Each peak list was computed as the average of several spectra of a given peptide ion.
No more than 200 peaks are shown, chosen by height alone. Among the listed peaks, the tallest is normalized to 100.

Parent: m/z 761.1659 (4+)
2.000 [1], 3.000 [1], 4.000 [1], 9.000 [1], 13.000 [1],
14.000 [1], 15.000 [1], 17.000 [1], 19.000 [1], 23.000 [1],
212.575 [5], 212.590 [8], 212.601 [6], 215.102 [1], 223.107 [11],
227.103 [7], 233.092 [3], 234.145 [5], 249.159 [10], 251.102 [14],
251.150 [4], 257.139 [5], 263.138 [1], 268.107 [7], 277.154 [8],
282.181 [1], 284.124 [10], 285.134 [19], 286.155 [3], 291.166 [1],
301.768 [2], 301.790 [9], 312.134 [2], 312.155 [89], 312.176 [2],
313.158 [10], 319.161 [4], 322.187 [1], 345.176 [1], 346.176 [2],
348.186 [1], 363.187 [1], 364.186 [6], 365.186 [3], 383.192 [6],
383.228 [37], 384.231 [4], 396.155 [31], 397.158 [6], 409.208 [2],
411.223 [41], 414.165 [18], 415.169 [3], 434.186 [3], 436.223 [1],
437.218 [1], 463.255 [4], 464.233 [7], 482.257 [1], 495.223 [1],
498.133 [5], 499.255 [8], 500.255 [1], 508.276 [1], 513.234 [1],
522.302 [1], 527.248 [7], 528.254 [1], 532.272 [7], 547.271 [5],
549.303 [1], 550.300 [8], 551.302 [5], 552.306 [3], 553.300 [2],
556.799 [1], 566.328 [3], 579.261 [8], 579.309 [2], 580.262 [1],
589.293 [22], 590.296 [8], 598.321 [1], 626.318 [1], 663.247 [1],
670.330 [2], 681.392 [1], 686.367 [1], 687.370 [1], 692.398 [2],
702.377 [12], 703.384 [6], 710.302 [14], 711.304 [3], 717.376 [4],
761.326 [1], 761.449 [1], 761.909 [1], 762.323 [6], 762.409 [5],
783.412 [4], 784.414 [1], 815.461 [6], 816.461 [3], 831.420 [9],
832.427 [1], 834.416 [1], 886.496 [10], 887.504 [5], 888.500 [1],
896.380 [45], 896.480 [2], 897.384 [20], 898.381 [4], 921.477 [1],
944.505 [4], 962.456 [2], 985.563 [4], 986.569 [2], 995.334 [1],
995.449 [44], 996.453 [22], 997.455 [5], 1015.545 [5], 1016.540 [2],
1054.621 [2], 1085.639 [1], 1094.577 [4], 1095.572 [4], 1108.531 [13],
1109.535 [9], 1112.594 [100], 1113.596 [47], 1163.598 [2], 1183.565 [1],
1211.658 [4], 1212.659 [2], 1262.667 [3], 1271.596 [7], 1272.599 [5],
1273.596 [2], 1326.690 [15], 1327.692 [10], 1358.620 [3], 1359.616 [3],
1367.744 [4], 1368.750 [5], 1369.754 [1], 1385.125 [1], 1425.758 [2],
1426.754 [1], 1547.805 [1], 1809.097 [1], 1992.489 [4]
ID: FHGQTVLHGIDLEVKPGEVVAIIGPSGSGK (prob. 90%)
Calculated mass: 3040.6346 Da; Intensity explained: 12%; Bond coverage: 12 of 29; Residues the ladder does not order: F1-H2, G3-V6, H8-K15, P16-V19, P25-S26, S28-K30
Labelled peaks: a2 = 257.139, b2 = 285.134, y3 = 291.166, y4 = 348.186, y6 = 532.272, y7 = 589.293, y7 13C = 590.296, b6 = 670.330, b19^3 = 686.367, y8 = 702.377, y8 13C = 703.384, b7 = 783.412, b7 13C = 784.414, y9 = 815.461, y9 13C = 816.461, y10 = 886.496, y10 13C = 887.504, y10 13C2 = 888.500, y11 = 985.563, y11 13C = 986.569, y15 = 1367.744, y15 13C = 1368.750, y15 13C2 = 1369.754

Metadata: Species of origin: Escherichia coli. Fragmentation by HCD.